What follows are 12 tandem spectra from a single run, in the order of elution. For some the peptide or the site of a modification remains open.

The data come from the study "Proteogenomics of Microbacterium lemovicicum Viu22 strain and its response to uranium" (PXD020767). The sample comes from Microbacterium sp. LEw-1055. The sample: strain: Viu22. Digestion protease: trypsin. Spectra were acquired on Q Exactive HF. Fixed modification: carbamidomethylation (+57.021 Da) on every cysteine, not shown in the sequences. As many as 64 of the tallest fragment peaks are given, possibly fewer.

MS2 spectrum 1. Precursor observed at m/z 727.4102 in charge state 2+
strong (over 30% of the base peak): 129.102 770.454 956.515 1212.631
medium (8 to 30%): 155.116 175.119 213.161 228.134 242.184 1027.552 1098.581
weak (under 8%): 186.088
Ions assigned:
175.119	y1 +R
770.454	y7
956.515	y9 +GE
1027.552	y10 +A
1098.581	y11 +A
1212.631	y12 +N
242.184	b2 +KL
186.088	int(NA)
228.134	int(LN)
Peptide call: KLNAAGEPIQGTVR (90%)
Formula: C62H108N20O20; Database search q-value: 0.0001; Neutral mass: 1452.806 Da; Stretches of unproven order: K1-L2, G6-E7, P8-V13

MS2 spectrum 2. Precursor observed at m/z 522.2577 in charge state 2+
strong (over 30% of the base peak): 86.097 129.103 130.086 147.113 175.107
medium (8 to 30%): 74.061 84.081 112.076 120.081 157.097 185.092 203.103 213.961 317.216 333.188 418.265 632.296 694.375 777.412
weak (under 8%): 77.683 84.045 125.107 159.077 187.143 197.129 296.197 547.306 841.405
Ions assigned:
147.113	y1 +K
317.216	y3 +GI
418.265	y4 +T
547.306	y5 +E
694.375	y6 +F
841.405	y7 +M(ox)
203.103	b2 +TT
129.103	y1-H2O
130.086	y1-NH3
777.412	y7-CH4SO
185.092	b2-H2O
74.061	a1
175.107	a2
159.077	int(TG)
84.045	immonium E-H2O
84.081	immonium K-NH3
86.097	immonium L/I
120.081	immonium F
Peptide call: TTM(ox)FETGIK (99%)
Formula: C45H74N10O16S; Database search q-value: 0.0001; Neutral mass: 1042.501 Da; Stretches of unproven order: G7-I8

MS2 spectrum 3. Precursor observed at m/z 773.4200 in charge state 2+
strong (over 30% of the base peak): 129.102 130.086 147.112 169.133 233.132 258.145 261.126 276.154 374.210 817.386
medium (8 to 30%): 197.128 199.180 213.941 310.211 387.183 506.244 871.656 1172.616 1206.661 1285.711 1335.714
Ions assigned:
147.112	y1 +K
276.154	y2 +E
506.244	y4 +TE
1172.616	y10
1285.711	y11 +I
261.126	b2 +M(ox)L
374.210	b3 +I
129.102	y1-H2O
130.086	y1-NH3
258.145	y2-H2O
387.183	y3-H2O
197.128	b2-CH4SO
310.211	b3-CH4SO
233.132	a2
Peptide call: M(ox)LIAQRPTLTEEK (90%)
Formula: C66H116N18O22S; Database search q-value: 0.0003; Neutral mass: 1544.825 Da; Stretches of unproven order: M1-L2, A4-L9, T10-E11

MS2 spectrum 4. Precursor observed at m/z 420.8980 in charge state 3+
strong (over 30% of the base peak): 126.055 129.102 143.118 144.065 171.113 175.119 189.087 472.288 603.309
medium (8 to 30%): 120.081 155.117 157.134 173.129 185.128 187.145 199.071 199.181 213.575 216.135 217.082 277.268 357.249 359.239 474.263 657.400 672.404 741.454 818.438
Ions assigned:
175.119	y1 +R
359.239	y3 +AL
474.263	y4 +D
603.309	y5 +E
818.438	y7 +SK
217.082	b2 +DT
199.071	b2-H2O
189.087	a2
Peptide call: DTILSKEDALR (95%) or DTIVTKEDALR (5%)
Formula: C53H93N15O20; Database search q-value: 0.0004; Neutral mass: 1259.672 Da; Stretches of unproven order: D1-T2, S5-K6, A9-L10

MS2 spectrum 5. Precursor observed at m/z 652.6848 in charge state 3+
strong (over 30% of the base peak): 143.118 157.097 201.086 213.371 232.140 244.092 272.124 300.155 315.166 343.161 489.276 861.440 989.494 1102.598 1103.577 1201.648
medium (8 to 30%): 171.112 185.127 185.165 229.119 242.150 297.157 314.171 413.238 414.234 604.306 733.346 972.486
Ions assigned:
232.140	y2 +GR
489.276	y4 +KE
604.306	y5 +D
733.346	y6 +E
861.440	y7 +K
989.494	y8 +Q
1201.648	y10 +VL
157.097	b2 +VG
272.124	b3 +D
343.161	b4 +A
315.166	a4
143.118	int(AV-CO)
171.112	int(AV)
185.127	int(AL)
201.086	int(EA)
229.119	int(VE)
242.150	int(LQ)
244.092	int(GDA)
300.155	int(AVE)
314.171	int(EAL)
413.238	int(VEAL)
Peptide call: VGDAVEALVLQKEDKEGR (99%)
Formula: C83H142N24O30; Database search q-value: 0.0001; Neutral mass: 1955.033 Da; Stretches of unproven order: V1-G2, V5-L8, V9-L10, K15-E16, G17-R18

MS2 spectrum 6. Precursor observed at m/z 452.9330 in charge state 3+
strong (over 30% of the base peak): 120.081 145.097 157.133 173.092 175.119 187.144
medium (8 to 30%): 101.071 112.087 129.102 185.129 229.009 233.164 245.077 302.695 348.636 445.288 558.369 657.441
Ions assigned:
175.119	y1 +R
445.288	y4 +AAK
558.369	y5 +L
657.441	y6 +V
185.129	b2 +AI
157.133	a2
145.097	int(TA-CO)
173.092	int(TA)
245.077	int(ED)
112.087	immonium R-NH3
Peptide call: AITAEDVVLAAKR (90%)
Formula: C59H105N17O19; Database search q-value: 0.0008; Neutral mass: 1355.777 Da; Stretches of unproven order: A1-I2, T3-V7, A10-K12

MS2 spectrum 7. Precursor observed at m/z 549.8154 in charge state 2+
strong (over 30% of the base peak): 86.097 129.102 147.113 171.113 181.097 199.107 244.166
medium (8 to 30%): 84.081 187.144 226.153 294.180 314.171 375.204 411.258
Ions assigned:
147.113	y1 +K
244.166	y2 +P
375.204	y3 +M
199.107	b2 +PT
411.258	b4 +IV
129.102	y1-H2O
226.153	y2-H2O
181.097	b2-H2O
294.180	b3-H2O
171.113	a2
314.171	int(VVD)
84.081	immonium K-NH3
86.097	immonium L/I
Peptide call: PTIVVDVMPK (99%)
Formula: C50H87N11O14S; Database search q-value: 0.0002; Neutral mass: 1097.616 Da; Stretches of unproven order: P1-T2, I3-V4, V5-V7

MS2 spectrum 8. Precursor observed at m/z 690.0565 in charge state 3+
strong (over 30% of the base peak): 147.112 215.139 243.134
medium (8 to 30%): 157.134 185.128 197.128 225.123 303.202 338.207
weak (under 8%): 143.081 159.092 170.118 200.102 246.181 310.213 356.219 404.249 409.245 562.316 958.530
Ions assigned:
147.112	y1 +K
246.181	y2 +V
303.202	y3 +G
404.249	y4 +T
562.316	y6 +AS
958.530	y9 +PLW
243.134	b2 +EL
356.219	b3 +L
225.123	b2-H2O
338.207	b3-H2O
409.245	b4-H2O
215.139	a2
143.081	int(AA)
157.134	int(LA-CO)
185.128	int(LA)
200.102	int(AAG)
159.092	immonium W
Peptide call: ELLAAGATVQRPLWASTGVK (90%)
Formula: C93H154N26O27; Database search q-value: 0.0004; Neutral mass: 2067.148 Da; Stretches of unproven order: E1-L2, A4-R11, P12-W14, A15-S16

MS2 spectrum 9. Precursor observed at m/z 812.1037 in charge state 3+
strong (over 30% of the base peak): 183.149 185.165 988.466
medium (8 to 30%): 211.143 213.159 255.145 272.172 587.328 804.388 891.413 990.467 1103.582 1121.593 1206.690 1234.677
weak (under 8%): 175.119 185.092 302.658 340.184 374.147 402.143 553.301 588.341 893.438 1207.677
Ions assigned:
175.119	y1 +R
272.172	y2 +P
587.328	y5 +PFA
804.388	y7 +GC
891.413	y8 +S
988.466	y9 +P
213.159	b2 +LV
255.145	y2-NH3
1121.593	b22-H2O 2+
185.165	a2
183.149	int(PL-CO)
185.092	int(PS)
211.143	int(PL)
340.184	int(PLE)
402.143	int(PSGC)
Peptide call: LVPLEGRPPSLSSLPSGCPFAPR (90%)
Formula: C109H176N30O31S; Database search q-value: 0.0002; Neutral mass: 2433.289 Da; Stretches of unproven order: L1-V2, P3-L14, G17-C18, P19-A21

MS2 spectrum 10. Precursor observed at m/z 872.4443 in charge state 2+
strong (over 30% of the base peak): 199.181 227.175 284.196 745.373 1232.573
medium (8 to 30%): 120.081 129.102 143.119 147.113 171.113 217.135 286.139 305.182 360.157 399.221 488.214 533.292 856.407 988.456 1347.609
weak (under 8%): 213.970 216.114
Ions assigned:
147.113	y1 +K
305.182	y3 +SA
533.292	y5 +VE
745.373	y7 +PD
988.456	y9 +DQ
1232.573	y11 +PF
1347.609	y12 +D
227.175	b2 +IL
284.196	b3 +G
129.102	y1-H2O
856.407	y8-NH3
199.181	a2
143.119	int(LG-CO)
171.113	int(LG)
286.139	int(GID)
360.157	int(DPF)
399.221	int(LGID)
488.214	int(PFDQ)
120.081	immonium F
Peptide call: ILGIDPFDQPDVESAK (75%) or LLGIDPFDQPDVESAK (20%)
Neutral mass: 1742.874 Da

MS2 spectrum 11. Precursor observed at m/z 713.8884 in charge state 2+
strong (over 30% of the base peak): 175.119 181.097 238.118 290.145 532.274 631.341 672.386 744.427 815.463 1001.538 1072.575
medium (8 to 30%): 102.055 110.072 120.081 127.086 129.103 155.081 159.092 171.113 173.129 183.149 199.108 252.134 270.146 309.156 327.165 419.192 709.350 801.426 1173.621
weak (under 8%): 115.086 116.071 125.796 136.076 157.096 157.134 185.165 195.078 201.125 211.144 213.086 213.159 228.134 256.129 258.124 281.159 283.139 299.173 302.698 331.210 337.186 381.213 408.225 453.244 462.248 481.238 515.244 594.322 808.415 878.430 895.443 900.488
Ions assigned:
175.119	y1 +R
290.145	y2 +D
419.192	y3 +E
532.274	y4 +I
631.341	y5 +V
744.427	y6 +L
815.463	y7 +A
1001.538	y8 +W
1072.575	y9 +A
1173.621	y10 +T
157.096	b2 +VG
515.244	y4-NH3
337.186	b4-H2O
408.225	b5-H2O
129.103	a2
127.086	int(GP-CO)
155.081	int(GP)
171.113	int(PT-CO)
181.097	int(PT-H2O)
185.165	int(LV-CO)
199.108	int(PT)
213.159	int(LV)
238.118	int(GPT-H2O)
252.134	int(PTA-H2O)
256.129	int(GPT)
258.124	int(AW)
270.146	int(PTA)
327.165	int(GPTA)
102.055	immonium E
159.092	immonium W
Peptide call: VGPTAWALVIEDR (98%)
Formula: C65H103N17O19; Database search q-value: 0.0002; Neutral mass: 1425.762 Da; Stretches of unproven order: V1-G2
Looks chimeric with: TLEHLDVSLETVEPIMGVR, charge 3, m/z 713.38; its peaks: y3 331.210, y4 462.248, b4 481.238, b5 594.322, y6 672.386, b6 709.350, y7 801.426, b7 808.415

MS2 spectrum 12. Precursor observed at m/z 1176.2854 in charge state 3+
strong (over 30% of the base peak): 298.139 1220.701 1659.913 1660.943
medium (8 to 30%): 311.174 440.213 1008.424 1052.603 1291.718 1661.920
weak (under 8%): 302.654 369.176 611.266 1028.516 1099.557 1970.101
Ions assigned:
1052.603	y10
1220.701	y12 +PA
1291.718	y13 +A
1659.913	y17
1970.101	y21
1028.516	b10
1099.557	b11 +A
298.139	int(APE)
369.176	int(AAPE)
440.213	int(PEAAA)
Peptide call: KEDVLTAAEAASAAASAPAAAPEAAAPAPAALEVSPLR (60%) or something else (40%)
Neutral mass: 3525.834 Da